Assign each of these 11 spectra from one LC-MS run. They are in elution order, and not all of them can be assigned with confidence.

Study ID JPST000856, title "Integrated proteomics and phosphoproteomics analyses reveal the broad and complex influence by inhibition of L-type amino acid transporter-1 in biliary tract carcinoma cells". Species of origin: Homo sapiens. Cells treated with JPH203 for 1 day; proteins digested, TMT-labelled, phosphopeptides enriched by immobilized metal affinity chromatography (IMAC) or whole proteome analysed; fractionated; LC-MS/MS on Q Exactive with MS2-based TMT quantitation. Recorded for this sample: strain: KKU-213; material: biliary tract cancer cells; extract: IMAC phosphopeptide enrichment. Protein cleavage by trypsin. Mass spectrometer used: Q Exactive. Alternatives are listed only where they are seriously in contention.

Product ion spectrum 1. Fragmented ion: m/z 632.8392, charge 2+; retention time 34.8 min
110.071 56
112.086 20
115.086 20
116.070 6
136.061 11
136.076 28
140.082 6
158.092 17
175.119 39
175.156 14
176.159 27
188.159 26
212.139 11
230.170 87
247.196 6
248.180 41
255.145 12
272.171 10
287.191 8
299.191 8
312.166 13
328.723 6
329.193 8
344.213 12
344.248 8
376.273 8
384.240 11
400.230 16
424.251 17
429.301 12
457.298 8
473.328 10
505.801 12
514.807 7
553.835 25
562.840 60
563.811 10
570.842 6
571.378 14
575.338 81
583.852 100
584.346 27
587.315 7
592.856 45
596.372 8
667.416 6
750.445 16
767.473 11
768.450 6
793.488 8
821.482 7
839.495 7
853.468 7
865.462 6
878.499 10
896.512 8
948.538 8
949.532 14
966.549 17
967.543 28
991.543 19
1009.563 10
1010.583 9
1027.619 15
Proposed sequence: [+229.1629]-GGLRAT[+79.9663]AGPR [0.99]
Marked peaks:
112.086	Imm-R-NH3
158.092	y1-NH3
175.119	y1
230.170	whole tag
255.145	y2-NH3
272.171	y2
287.191	b1
312.166	y3-NH3
329.193	y3
344.213	b2
384.240	b6-H3PO4++
400.230	y4
429.301	a3
457.298	b3
583.852	p-H3PO4++
596.372	b4-NH3
667.416	b5-NH3
767.473	b6-H3PO4

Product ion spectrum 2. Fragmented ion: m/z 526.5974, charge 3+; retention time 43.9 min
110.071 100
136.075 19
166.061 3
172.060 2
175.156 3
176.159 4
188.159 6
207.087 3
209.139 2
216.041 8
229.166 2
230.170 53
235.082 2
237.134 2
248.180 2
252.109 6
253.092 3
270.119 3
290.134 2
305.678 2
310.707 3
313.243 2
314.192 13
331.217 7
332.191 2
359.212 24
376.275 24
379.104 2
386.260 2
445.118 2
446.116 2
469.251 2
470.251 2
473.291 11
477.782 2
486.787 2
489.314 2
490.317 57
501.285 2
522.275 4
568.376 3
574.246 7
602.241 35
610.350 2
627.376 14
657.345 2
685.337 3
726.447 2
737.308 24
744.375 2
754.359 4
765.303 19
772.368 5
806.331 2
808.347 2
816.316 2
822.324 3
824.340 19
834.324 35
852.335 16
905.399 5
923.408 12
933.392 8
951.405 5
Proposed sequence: [+229.1629]-EY[+79.9663]YSVHNK[+229.1629] [0.85] or [+229.1629]-EYY[+79.9663]SVHNK[+229.1629] [0.10]
The doubt is over which residue is modified.
Marked peaks, taking the likeliest candidate:
110.071	Imm-H
136.075	Imm-Y
209.139	internal VH-CO
216.041	Imm-Y(ph)
230.170	whole tag
237.134	internal VH
252.109	internal HN
305.678	y3-NH3++
314.192	y3++
331.217	a1
359.212	b1
376.275	y1
473.291	y2-NH3
490.317	y2
574.246	a2
602.241	b2
610.350	y3-NH3
627.376	y3
726.447	y4
737.308	a3
765.303	b3
824.340	a4
834.324	b4-H2O
852.335	b4
923.408	a5
933.392	b5-H2O
951.405	b5

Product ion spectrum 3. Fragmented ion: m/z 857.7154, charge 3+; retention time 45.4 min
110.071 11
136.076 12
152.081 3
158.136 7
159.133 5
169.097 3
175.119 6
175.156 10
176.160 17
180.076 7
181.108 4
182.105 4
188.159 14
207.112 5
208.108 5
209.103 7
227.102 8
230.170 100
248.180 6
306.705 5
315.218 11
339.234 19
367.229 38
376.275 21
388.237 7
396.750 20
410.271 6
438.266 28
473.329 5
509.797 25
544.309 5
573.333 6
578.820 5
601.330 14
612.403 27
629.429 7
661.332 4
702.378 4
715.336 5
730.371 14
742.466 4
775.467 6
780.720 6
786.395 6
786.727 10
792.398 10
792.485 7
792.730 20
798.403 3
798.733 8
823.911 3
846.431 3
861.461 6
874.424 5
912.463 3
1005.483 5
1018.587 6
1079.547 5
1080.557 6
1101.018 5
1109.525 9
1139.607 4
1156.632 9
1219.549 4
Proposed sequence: [+229.1629]-HAYEGSSSGNS[+79.9663]S[+79.9663]PEYPRK[+229.1629] [0.70] or [+229.1629]-HAYEGSS[+79.9663]SGNSS[+79.9663]PEYPRK[+229.1629] [0.10] or [+229.1629]-HAYEGSSS[+79.9663]GNSS[+79.9663]PEYPRK[+229.1629] [0.10]
The doubt is over which residue is modified.
Marked peaks, taking the likeliest candidate:
110.071	Imm-H
136.076	Imm-Y
227.102	internal PE
230.170	whole tag
306.705	y3-NH3++
315.218	y3++
339.234	a1
367.229	b1
376.275	y1
388.237	y4-NH3++
396.750	y4++
410.271	a2
438.266	b2
509.797	y6++
544.309	y7-H3PO4++
573.333	a3
601.330	b3
612.403	y3-NH3
629.429	y3
702.378	a4
730.371	b4
775.467	y4-NH3
792.485	y4
846.431	a6
874.424	b6
1018.587	y6
1219.549	b10

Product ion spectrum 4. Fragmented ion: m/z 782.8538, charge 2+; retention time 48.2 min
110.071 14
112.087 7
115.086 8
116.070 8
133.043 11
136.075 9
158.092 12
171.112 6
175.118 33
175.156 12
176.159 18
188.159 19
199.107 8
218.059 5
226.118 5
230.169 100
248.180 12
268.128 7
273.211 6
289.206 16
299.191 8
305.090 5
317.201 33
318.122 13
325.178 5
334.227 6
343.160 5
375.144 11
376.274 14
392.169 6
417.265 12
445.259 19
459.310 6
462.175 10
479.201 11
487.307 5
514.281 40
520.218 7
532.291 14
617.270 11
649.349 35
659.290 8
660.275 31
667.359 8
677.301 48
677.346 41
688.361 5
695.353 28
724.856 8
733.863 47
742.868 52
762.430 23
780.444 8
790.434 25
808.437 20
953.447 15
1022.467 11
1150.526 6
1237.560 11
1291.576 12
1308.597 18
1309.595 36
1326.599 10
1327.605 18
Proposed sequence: [+229.1629]-SQS[+79.9663]YIPTSGC[+57.0215]R [0.99]
Marked peaks:
112.087	Imm-R-NH3
133.043	Imm-C(cam)
136.075	Imm-Y
158.092	y1-NH3
171.112	internal PT-CO
175.118	y1
199.107	internal PT
218.059	internal GC[+57.0215]
230.169	whole tag
289.206	a1
305.090	internal SGC[+57.0215]
317.201	b1
318.122	y2-NH3
343.160	internal PTSG
375.144	y3-NH3
392.169	y3
417.265	a2
445.259	b2
462.175	y4-NH3
479.201	y4
514.281	b3-H3PO4
659.290	y6-H2O
660.275	y6-NH3
677.301	y6
677.346	b4-H3PO4
733.863	p-H3PO4++
790.434	b5-H3PO4
953.447	y8
1022.467	y9-H3PO4
1150.526	y10-H3PO4

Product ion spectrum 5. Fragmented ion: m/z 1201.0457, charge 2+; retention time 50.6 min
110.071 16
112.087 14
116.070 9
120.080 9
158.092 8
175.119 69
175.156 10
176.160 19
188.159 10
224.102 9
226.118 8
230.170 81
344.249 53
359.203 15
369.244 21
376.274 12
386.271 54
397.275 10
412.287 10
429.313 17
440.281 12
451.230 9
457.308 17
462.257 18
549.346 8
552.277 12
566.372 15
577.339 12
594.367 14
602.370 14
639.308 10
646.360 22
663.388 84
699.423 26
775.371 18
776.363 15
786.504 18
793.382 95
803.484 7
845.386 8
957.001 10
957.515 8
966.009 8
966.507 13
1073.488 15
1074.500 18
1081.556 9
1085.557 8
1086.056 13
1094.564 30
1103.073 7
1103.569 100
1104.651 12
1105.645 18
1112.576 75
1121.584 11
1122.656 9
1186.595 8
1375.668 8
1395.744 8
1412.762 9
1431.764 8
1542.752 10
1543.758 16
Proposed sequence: [+229.1629]-RAHS[+79.9663]PASTLPNS[+79.9663]PGSTFER [0.95]
Marked peaks:
110.071	Imm-H
112.087	Imm-R-NH3
120.080	Imm-F
158.092	y1-NH3
175.119	y1
230.170	whole tag
386.271	b1
429.313	a2
440.281	b2-NH3
451.230	y3
457.308	b2
552.277	y4
566.372	a3
577.339	b3-NH3
594.367	b3
639.308	y5
663.388	b4-H3PO4
775.371	y7-H2O
776.363	y7-NH3
793.382	y7
1542.752	y15-H3PO4
1543.758	y15-H3PO4 M+1

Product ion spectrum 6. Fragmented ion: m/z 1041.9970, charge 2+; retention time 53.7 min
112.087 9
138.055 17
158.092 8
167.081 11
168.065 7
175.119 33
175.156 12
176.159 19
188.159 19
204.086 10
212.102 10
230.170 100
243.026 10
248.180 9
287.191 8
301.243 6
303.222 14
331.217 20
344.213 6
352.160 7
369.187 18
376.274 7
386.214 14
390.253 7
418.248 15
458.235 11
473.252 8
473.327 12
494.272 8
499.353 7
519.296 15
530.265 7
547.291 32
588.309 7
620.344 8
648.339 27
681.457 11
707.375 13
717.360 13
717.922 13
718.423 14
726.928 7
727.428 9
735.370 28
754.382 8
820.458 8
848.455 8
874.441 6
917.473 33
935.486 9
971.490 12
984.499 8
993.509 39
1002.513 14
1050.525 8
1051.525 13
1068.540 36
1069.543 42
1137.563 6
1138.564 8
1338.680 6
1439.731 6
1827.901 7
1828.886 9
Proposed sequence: [+229.1629]-TSETSIS[+79.9663]PPGSSIGSPNR [0.99]
Marked peaks:
112.087	Imm-R-NH3
158.092	y1-NH3
175.119	y1
212.102	internal PN
230.170	whole tag
303.222	a1
331.217	b1
369.187	y3-NH3
386.214	y3
390.253	a2
418.248	b2
519.296	a3
530.265	y5
547.291	b3
620.344	a4
648.339	b4
707.375	a5
717.360	b5-H2O
735.370	b5
820.458	a6
848.455	b6
874.441	y9
917.473	b7-H3PO4
971.490	y10
1050.525	y11-H2O
1068.540	y11
1069.543	y11 M+1
1137.563	y12-H3PO4
1138.564	y12-H3PO4 M+1

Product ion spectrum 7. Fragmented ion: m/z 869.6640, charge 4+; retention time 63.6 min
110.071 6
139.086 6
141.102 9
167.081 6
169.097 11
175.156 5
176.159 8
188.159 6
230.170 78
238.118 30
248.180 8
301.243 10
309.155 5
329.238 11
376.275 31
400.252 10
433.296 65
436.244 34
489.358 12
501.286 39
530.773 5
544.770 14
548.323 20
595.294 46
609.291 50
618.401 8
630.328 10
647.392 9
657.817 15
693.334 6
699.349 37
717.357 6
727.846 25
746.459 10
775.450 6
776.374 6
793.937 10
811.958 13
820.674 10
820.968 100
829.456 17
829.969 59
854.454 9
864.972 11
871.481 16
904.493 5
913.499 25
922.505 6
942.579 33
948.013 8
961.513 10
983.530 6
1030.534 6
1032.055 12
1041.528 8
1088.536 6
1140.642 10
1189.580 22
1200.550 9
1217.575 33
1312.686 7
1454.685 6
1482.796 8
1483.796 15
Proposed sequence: [+229.1629]-LREQDC[+57.0215]GEPAS[+79.9663]PAASISRLS[+79.9663]GEQVDGK[+229.1629] [0.40] or [+229.1629]-LREQDC[+57.0215]GEPAS[+79.9663]PAASIS[+79.9663]RLSGEQVDGK[+229.1629] [0.30] or [+229.1629]-LREQDC[+57.0215]GEPAS[+79.9663]PAAS[+79.9663]ISRLSGEQVDGK[+229.1629] [0.25]
The doubt is over which residue is modified.
Marked peaks, taking the likeliest candidate:
141.102	internal PA-CO
169.097	internal PA
230.170	whole tag
376.275	y1
433.296	y2
436.244	b5++
544.770	b7++
548.323	y3
609.291	b8++
647.392	y4
657.817	b9++
693.334	b10++
699.349	y10++
727.846	b11-H3PO4++
775.450	y5
776.374	b12-H3PO4++
793.937	y13-H3PO4++
829.456	y14-H3PO4++
854.454	b5-NH3
864.972	y15-H3PO4++
871.481	b5
904.493	y6
913.499	y16-H3PO4++
961.513	y7
1030.534	y8-H3PO4
1088.536	b7
1189.580	a8
1200.550	b8-NH3
1217.575	b8
1454.685	b11-H3PO4

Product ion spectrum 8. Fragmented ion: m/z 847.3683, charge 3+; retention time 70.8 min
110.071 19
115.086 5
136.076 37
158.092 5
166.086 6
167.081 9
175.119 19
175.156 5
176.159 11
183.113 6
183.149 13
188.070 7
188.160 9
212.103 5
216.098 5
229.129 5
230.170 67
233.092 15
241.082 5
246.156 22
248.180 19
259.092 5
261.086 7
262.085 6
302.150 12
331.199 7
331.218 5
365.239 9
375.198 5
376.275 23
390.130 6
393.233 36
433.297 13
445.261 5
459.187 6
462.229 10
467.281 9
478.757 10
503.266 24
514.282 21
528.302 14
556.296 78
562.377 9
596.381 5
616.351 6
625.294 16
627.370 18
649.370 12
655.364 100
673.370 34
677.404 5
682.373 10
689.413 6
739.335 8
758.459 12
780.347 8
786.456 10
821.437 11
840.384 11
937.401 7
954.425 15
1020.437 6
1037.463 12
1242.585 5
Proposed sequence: [+229.1629]-YYVPS[+79.9663]YEEVM[+15.9949]NTNYSEAR [0.95]
Marked peaks:
136.076	Imm-Y
158.092	y1-NH3
175.119	y1
216.098	internal NT
229.129	y2-NH3
230.170	whole tag
241.082	internal EE-H2O
246.156	y2
259.092	internal EE
262.085	internal M[+15.9949]N
365.239	a1
375.198	y3
393.233	b1
462.229	y4
528.302	a2
556.296	b2
625.294	y5
627.370	a3
655.364	b3
739.335	y6
821.437	b5-H3PO4
840.384	y7
937.401	y8-NH3
954.425	y8
1037.463	y9-CH4SO
1242.585	b8-H3PO4

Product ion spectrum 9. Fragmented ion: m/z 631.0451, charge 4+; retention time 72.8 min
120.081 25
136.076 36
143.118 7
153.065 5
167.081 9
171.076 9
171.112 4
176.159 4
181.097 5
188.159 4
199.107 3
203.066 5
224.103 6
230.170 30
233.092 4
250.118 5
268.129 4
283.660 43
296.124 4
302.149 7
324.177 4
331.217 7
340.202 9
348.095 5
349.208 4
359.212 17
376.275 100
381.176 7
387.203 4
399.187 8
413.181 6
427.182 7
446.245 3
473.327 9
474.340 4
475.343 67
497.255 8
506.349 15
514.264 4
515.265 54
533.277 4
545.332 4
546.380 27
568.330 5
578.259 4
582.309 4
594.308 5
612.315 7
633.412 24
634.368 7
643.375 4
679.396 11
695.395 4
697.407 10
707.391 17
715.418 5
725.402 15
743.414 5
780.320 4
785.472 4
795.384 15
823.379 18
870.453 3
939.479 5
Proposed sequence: [+229.1629]-ESS[+79.9663]PLYS[+79.9663]PTFSDSTSAVK[+229.1629] [0.35] or [+229.1629]-ESSPLYS[+79.9663]PTFS[+79.9663]DSTSAVK[+229.1629] [0.10] or [+229.1629]-ESSPLYS[+79.9663]PT[+79.9663]FSDSTSAVK[+229.1629] [0.10] or [+229.1629]-ESSPLY[+79.9663]S[+79.9663]PTFSDSTSAVK[+229.1629] [0.10]
The doubt is over which residue is modified.
Marked peaks, taking the likeliest candidate:
120.081	Imm-F
136.076	Imm-Y
143.118	internal AV-CO
171.112	internal AV
181.097	internal PT-H2O
199.107	internal PT
203.066	internal SD
230.170	whole tag
331.217	a1
359.212	b1
376.275	y1
446.245	b2
475.343	y2
515.265	b3-H3PO4
546.380	y3
612.315	b4-H3PO4
633.412	y4
725.402	b5-H3PO4
795.384	a5
823.379	b5

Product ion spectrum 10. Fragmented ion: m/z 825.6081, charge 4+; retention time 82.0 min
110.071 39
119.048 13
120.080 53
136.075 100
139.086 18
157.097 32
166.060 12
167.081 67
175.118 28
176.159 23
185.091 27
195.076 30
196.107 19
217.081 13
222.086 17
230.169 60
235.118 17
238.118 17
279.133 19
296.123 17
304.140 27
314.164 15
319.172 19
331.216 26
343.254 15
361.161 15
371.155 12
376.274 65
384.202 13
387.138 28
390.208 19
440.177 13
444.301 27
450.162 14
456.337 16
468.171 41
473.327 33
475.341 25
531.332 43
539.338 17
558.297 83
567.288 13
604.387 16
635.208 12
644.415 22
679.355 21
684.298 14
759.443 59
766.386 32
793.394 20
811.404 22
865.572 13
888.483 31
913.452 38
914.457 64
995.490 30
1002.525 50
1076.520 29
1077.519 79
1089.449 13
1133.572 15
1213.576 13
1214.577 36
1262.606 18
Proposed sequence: [+229.1629]-TISIDENMEPS[+79.9663]PTGDFYPSPSS[+79.9663]PAAGSR [0.60] or [+229.1629]-TISIDENMEPSPTGDFY[+79.9663]PSPSS[+79.9663]PAAGSR [0.10] or [+229.1629]-TISIDENMEPSPT[+79.9663]GDFYPSPSS[+79.9663]PAAGSR [0.10] or [+229.1629]-TISIDENMEPSPTGDFYPS[+79.9663]PSS[+79.9663]PAAGSR [0.05]
The doubt is over which residue is modified.
Marked peaks, taking the likeliest candidate:
120.080	Imm-F
136.075	Imm-Y
175.118	y1
230.169	whole tag
314.164	y7-H3PO4++
319.172	y3
331.216	b1
371.155	internal PTGD
390.208	y4
444.301	b2
531.332	b3
558.297	y6
635.208	internal PS[+79.9663]PTGD
644.415	b4
759.443	b5
811.404	y9-H3PO4
888.483	b6
995.490	y11-H3PO4
1002.525	b7
1133.572	b8
1262.606	b9

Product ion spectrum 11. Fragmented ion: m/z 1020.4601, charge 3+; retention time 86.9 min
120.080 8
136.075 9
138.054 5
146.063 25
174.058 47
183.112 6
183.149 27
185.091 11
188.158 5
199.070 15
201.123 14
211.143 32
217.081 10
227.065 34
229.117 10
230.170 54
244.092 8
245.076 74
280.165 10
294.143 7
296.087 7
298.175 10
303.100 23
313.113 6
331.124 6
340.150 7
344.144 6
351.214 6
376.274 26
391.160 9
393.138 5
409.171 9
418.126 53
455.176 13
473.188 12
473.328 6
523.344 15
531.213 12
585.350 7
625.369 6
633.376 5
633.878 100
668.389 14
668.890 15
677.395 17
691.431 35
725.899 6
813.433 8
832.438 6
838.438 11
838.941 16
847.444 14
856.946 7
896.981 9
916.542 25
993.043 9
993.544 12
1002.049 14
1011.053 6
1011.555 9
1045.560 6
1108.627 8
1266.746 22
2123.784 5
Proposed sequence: [+42.0106]-MEDLDQS[+79.9663]PLVSSSDS[+79.9663]PPRPQPAFK[+229.1629] [0.75] or [+42.0106]-MEDLDQS[+79.9663]PLVS[+79.9663]SSDSPPRPQPAFK[+229.1629] [0.05]
The doubt is over which residue is modified.
Marked peaks, taking the likeliest candidate:
120.080	Imm-F
146.063	a1
174.058	b1
183.149	internal PL-CO
201.123	internal DL-CO
211.143	internal PL
217.081	internal ED-CO
227.065	internal ED-H2O
229.117	internal DL
230.170	whole tag
244.092	internal DQ
245.076	internal ED
303.100	b2
344.144	internal DLD
351.214	internal PPR
376.274	y1
418.126	b3
473.188	internal EDLD
523.344	y2
531.213	b4
585.350	y8++
625.369	y9-NH3++
633.878	y9++
668.389	y10-H3PO4++
668.890	y10-H3PO4++ M+1
691.431	y4
725.899	y11-H3PO4++
916.542	y6
1011.053	y17-H3PO4++
1011.555	y17-H3PO4++ M+1
1266.746	y9